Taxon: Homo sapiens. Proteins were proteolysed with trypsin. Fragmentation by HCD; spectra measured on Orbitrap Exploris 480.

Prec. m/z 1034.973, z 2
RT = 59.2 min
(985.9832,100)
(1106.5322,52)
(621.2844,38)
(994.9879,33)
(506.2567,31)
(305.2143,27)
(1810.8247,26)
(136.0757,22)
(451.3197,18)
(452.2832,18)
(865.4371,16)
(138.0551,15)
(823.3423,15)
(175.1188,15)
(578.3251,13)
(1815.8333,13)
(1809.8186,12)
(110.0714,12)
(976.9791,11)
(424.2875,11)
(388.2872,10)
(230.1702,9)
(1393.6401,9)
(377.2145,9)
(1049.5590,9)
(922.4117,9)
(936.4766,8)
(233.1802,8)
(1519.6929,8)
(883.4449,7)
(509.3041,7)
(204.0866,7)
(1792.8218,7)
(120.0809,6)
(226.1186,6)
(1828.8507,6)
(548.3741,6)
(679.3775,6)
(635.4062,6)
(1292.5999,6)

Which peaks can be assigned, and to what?
175.1188  y1
377.2145  y3
506.2567  y4
621.2844  y5
823.3423  y7
922.4117  y8
1106.5322  y10
1292.5999  y12
1393.6401  y13
452.2832  b1
509.3041  b2
1519.6929  y15-H3PO4
578.3251  b3-H3PO4
679.3775  b4-H3PO4
865.4371  b6-H3PO4
936.4766  b7-H3PO4
1049.5590  b8-H3PO4
424.2875  a1
985.9832  precursor-H3PO4++
120.0809  Imm-F
305.2143  whole tag

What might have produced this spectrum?
[+304.2071]-FGS[+79.9663]TADALVSDDETTR (very high)